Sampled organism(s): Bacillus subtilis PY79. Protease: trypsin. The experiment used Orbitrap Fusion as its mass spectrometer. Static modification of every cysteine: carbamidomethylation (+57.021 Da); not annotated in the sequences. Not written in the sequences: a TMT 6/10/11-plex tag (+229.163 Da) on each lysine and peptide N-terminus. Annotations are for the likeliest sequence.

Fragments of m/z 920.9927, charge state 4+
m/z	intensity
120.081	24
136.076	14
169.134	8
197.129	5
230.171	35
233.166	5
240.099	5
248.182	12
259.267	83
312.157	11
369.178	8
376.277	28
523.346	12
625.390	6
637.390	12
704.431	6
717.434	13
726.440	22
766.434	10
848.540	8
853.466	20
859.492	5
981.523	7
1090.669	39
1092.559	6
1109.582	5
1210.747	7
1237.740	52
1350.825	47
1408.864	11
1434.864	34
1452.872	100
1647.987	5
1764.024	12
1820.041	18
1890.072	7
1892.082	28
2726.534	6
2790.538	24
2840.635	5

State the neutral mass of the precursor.
3679.942 Da, calculated as (m/z − 1.00728) × 4.

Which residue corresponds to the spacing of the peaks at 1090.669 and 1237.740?
A gap of 147.071 fits phenylalanine (F), residue mass 147.068.

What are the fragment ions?
imm(F)	120.08
imm(Y)	136.08
int. PV-CO	169.13
int. PV	197.13
intact tag	230.17
int. PVD	312.16
int. PVDG	369.18
y1	376.28
y2	523.35
y3	637.39
b8-H2O++	717.43
b8++	726.44
y4	766.43
b3	848.54
y5	853.47
y6	981.52
b5	1090.67
y7-NH3	1092.56
y7	1109.58
b6	1237.74
b7	1350.83
b10	1647.99
b12	1820.04

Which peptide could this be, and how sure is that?
KFNIEFITPVDGAFLEYEQQSENFK [99%]

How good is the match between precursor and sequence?
Theoretical m/z 920.9918; mass error +0.9 ppm.

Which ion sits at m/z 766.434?
That's y4 at m/z 766.434, in other words the last 4 residues (ENFK), charge 1+.